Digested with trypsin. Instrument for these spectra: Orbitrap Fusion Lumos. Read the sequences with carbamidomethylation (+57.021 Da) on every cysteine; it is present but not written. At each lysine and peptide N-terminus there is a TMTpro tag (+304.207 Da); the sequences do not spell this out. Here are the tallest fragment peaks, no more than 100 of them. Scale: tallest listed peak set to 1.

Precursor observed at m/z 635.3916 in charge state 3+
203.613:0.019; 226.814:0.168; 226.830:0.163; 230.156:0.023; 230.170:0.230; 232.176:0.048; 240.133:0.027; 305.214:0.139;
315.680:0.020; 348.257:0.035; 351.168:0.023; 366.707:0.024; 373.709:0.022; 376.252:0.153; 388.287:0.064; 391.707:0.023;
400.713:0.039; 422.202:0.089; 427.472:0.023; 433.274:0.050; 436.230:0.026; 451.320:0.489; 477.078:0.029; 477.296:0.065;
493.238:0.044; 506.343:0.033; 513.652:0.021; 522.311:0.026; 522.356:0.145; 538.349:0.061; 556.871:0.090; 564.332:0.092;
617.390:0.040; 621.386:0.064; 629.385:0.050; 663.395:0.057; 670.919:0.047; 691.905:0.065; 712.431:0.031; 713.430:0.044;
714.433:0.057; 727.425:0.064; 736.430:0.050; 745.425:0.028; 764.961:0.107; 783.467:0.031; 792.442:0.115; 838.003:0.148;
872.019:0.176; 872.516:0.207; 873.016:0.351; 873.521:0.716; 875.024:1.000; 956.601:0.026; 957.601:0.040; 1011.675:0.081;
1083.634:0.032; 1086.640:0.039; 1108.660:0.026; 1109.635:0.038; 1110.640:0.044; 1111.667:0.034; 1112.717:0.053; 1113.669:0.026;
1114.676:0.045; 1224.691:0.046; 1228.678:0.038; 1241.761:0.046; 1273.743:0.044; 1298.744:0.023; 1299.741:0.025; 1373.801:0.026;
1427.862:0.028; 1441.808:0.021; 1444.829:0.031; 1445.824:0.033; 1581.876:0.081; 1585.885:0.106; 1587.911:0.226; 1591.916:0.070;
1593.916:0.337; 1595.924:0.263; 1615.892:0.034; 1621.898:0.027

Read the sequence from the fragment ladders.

A precursor at m/z 635.3916 with charge 3+ means a neutral mass of 1903.153 Da.

y series from the C-terminal end, starting value H2O + H+ (19.018):
y1 451.320: +432.302 = K(+304.21)
y2 522.356: +71.036 = A
y4 1011.675: +489.319 = a gap, perhaps G + K(+304.21)
y5 1112.717: +101.042 = T
y6 1241.761: +129.044 = possibly E
y8 1427.862: +186.101 = a gap, perhaps S + V
Whole peptide (MH+) minus the last y ion: 476.30 = a gap, perhaps A + T, after taking off the terminal +304.21

b ions, from the N-terminus, starting at a proton (1.007):
b1 376.252: +375.245 = A with the terminal +304.21
b2 477.296: +101.044 = T
b3 564.332: +87.036 = S
b4 663.395: +99.063 = V
b5 792.442: +129.047 = possibly E

That gives ATSV[gap 129.047]T[gap 489.319]AK; these steps do not settle the rest.

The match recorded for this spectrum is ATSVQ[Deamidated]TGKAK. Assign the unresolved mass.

129.047: Q[Deamidated], 129.043 by calculation
489.319: GK[TMTpro], 489.324 by calculation
The whole peptide comes to 1903.156 Da, against 1903.153 measured.

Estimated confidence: 0.99
Labelled peaks: 305.21 intact tag | 348.26 a_1 | 376.25 b_1 | 451.32 y_1 | 477.30 b_2 | 506.34 y_4++ | 522.36 y_2 | 556.87 y_5++ | 564.33 b_3 | 621.39 y_6++ | 629.39 prec-H2O+++ | 663.40 b_4 | 670.92 y_7++ | 691.91 b_8++ | 714.43 y_8++ | 727.43 b_9++ | 764.96 y_9++ | 792.44 b_5 | 1011.68 y_4 | 1112.72 y_5 | 1241.76 y_6 | 1427.86 y_8